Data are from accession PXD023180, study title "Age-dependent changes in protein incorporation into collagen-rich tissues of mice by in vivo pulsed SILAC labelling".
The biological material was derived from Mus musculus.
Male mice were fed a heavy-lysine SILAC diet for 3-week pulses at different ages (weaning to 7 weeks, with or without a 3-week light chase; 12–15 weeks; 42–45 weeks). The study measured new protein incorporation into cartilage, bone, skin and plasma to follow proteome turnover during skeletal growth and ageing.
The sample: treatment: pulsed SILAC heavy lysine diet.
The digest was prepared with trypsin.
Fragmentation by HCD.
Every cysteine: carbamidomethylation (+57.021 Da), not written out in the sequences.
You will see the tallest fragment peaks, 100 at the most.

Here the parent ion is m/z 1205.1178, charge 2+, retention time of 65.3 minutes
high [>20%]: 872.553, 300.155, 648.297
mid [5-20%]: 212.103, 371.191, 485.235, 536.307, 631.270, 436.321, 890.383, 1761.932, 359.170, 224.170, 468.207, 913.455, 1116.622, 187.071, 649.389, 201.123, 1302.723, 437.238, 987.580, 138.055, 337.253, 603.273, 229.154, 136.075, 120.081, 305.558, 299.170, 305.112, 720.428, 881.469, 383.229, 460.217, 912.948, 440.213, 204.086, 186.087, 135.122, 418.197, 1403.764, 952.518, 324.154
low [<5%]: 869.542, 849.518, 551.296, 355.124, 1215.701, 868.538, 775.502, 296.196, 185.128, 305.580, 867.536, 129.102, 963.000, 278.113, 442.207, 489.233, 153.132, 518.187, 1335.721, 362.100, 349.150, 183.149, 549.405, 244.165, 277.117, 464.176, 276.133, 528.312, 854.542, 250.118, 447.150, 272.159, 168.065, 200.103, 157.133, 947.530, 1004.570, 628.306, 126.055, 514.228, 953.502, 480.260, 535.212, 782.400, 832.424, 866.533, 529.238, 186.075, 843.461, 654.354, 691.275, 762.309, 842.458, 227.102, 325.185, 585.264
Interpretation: DALANYPNFTSVEDPPEIVLAK[Label:13C(6)]
Match confidence: 99%
PTMs: a heavy SILAC label on K22; Theoretical neutral mass: 2408.2207 Da; Precursor mass error: +0.1 ppm; Intensity explained: 60%; Bond coverage: 16 of 21; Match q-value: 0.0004; Protein match: Nebulin (Neb, A0A571BF58); Location: 5116-5137; Observed mass: 2408.221 Da; Residues whose order the peaks leave open: D1-A2, P7-F9, S11-V12, P16-E17
Matched peaks:
  153.132 y(1) +K[Label:13C(6)]
  224.170 y(2) +A
  337.253 y(3) +L
  436.321 y(4) +V
  549.405 y(5) +I
  775.502 y(7) +PE
  872.553 y(8) +P
  987.580 y(9) +D
  1116.622 y(10) +E
  1302.723 y(12) +SV
  1403.764 y(13) +T
  1761.932 y(16) +PNF
  881.469 y(16) 2+
  963.000 y(17) 2+ +Y
  187.071 b(2) +DA
  300.155 b(3) +L
  371.191 b(4) +A
  485.235 b(5) +N
  648.297 b(6) +Y
  135.122 y(1)-H2O
  854.542 y(8)-H2O
  468.207 b(5)-NH3
  631.270 b(6)-NH3
  272.159 a(3)
  157.133 int(AL-CO)
  185.128 int(AL)
  186.087 int(AN)
  212.103 int(PN)
  227.102 int(PE)
  250.118 int(NY-CO)
  278.113 int(NY)
  299.170 int(LAN)
  324.154 int(PPE)
  349.150 int(ANY)
  359.170 int(PNF)
  437.238 int(PPEI)
  460.217 int(PNFT)
  536.307 int(PPEIV)
  649.389 int(PPEIVL)
  120.081 immonium F
  136.075 immonium Y